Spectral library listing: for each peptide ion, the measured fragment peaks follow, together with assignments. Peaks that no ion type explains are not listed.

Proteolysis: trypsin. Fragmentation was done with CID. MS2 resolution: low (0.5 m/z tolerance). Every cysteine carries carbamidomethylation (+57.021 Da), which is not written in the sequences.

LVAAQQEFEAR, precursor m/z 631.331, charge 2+
(284.23, 10) (b3)
(522.51, 33) (y4)
(525.21, 21) (y9 2+)
(611.29, 18) (b6)
(622.45, 100) (prec-H2O 2+)
(779.37, 28) (y6)
(907.34, 9) (y7)
(1016.48, 8) (b9)
(1049.40, 30) (y9)
(1050.30, 16) (y9 13C)
Estimated confidence: very strong

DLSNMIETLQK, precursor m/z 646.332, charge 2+
(201.03, 20) (a2)
(229.08, 16) (b2)
(258.14, 8) (y2-NH3)
(275.16, 13) (y2)
(316.07, 8) (b3)
(388.19, 16) (y3)
(412.18, 8) (b4-H2O)
(430.14, 14) (b4)
(489.21, 75) (y4)
(490.19, 25) (y4 13C)
(523.28, 8) (y9-H2O 2+)
(532.35, 51) (y9 2+)
(543.18, 10) (b5-H2O)
(544.06, 14) (b5-NH3)
(561.12, 73) (b5)
(562.10, 18) (b5 13C)
(618.24, 100) (y5)
(619.23, 39) (y5 13C)
(637.06, 46) (prec-H2O 2+)
(657.15, 16) (b6-NH3)
(674.19, 44) (b6)
(675.28, 12) (b6 13C)
(731.28, 99) (y6)
(732.25, 50) (y6 13C)
(785.30, 8) (b7-H2O)
(786.30, 15) (b7-NH3)
(787.25, 7) (b7-NH3 13C)
(803.25, 41) (b7)
(804.16, 16) (b7 13C)
(862.33, 23) (y7)
(904.32, 8) (b8)
(976.35, 23) (y8)
(977.29, 12) (y8 13C)
(1017.35, 13) (b9)
(1063.38, 46) (y9)
(1064.40, 31) (y9 13C)
(1145.41, 20) (b10)
(1146.42, 11) (b10 13C)
Estimated confidence: very strong

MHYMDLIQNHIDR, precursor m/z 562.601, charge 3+
(269.11, 54) (b2)
(403.15, 13) (y3)
(432.06, 18) (b3)
(452.97, 13) (b7 2+)
(504.85, 46) (y8 2+ or b12 3+)
(519.06, 70) (y12 3+)
(522.22, 11) (y4-H2O)
(523.17, 11) (y4-NH3)
(553.36, 77) (y9-H2O 2+)
(627.91, 31) (y10 2+)
(654.19, 17) (y5)
(678.13, 15) (b5)
(709.21, 100) (y11 2+)
(756.49, 15) (b12 2+)
(777.98, 35) (y12 2+)
(782.25, 13) (y6)
(791.23, 11) (b6)
Estimated confidence: very strong

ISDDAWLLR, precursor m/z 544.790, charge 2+
(173.00, 9) (a2)
(175.12, 14) (y1)
(201.08, 25) (b2)
(288.11, 34) (y2 or a3)
(401.20, 52) (y3)
(431.08, 12) (b4)
(474.18, 13) (a5)
(502.11, 21) (b5)
(535.90, 100) (prec-H2O 2+)
(587.26, 61) (y4)
(658.34, 32) (y5)
(659.33, 13) (y5 13C)
(688.24, 21) (b6)
(773.48, 14) (y6)
(801.23, 13) (b7)
(888.38, 89) (y7)
(889.28, 49) (y7 13C)
(914.44, 11) (b8)
(975.42, 39) (y8)
(976.43, 14) (y8 13C)
Estimated confidence: very strong

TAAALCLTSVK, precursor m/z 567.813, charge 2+
(173.02, 18) (b2)
(244.00, 48) (b3)
(246.26, 20) (y2)
(315.15, 43) (b4)
(333.12, 87) (y3)
(410.21, 22) (b5-H2O)
(428.14, 45) (b5)
(434.04, 55) (y4)
(434.99, 21) (y4 13C)
(481.69, 53) (y9 2+)
(547.11, 27) (y5)
(559.09, 64) (prec-H2O 2+)
(690.24, 20) (y6-NH3)
(701.09, 100) (b7)
(707.37, 99) (y6)
(708.21, 45) (y6 13C)
(802.36, 52) (b8)
(820.35, 90) (y7)
(821.35, 25) (y7 13C)
(891.46, 65) (y8)
(962.35, 94) (y9)
(963.37, 49) (y9 13C)
(970.44, 17) (b10-H2O)
Estimated confidence: very strong